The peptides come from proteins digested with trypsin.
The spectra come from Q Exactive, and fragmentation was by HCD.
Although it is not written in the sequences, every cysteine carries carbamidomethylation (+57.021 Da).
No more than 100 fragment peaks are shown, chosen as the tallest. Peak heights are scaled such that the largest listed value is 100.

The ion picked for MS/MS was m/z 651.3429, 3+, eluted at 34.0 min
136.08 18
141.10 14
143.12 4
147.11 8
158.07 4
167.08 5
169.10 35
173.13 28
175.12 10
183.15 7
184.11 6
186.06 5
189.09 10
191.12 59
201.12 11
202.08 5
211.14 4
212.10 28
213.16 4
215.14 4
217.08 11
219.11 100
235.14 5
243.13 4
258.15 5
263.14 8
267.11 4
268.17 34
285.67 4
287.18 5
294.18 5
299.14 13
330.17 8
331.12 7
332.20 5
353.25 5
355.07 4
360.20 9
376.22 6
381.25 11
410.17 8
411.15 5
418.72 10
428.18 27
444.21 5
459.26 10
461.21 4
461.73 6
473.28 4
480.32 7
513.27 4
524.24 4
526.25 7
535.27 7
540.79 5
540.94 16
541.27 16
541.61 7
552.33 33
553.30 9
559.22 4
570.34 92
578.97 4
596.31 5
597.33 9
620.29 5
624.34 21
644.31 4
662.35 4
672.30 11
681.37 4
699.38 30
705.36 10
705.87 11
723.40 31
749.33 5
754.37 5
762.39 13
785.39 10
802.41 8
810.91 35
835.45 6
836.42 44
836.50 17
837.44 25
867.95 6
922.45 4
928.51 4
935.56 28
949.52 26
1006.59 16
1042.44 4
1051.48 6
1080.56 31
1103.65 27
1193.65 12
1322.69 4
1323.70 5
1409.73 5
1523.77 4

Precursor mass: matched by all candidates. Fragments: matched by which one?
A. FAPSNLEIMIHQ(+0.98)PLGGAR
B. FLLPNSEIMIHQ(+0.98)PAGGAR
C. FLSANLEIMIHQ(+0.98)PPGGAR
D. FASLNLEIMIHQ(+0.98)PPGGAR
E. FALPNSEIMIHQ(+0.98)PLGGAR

E fits best. b and y ions that find a matching peak: 15 for A, 2 for B, 2 for C, 3 for D and 20 for E.

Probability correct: 99%
Matched peaks:
175.12 y1 +R
360.20 y4 +GGA
473.28 y5 +L
570.34 y6 +P
285.67 y6 2+
699.38 y7 +Q(+0.98)
418.72 y8 2+ +H
949.52 y9 +I
1080.56 y10 +M
540.79 y10 2+
1193.65 y11 +I
597.33 y11 2+
1322.69 y12 +E
1409.73 y13 +S
705.36 y13 2+
1523.77 y14 +N
762.39 y14 2+
810.91 y15 2+ +P
540.94 y15 3+
219.11 b2 +FA
332.20 b3 +L
802.41 y15-NH3 2+
191.12 a2
183.15 LP-CO internal
184.11 PN-CO internal
189.09 SE-CO internal
202.08 NS internal
211.14 LP internal
212.10 PN internal
215.14 EI-CO internal
217.08 SE internal
243.13 EI internal
267.11 HQ(+0.98) internal
268.17 PLG internal
299.14 PNS internal
330.17 SEI internal
331.12 NSE internal
428.18 PNSE internal
444.21 NSEI internal
461.21 SEIM internal
672.30 PNSEIM internal
705.87 y13 2+ isotope
1323.70 y12 isotope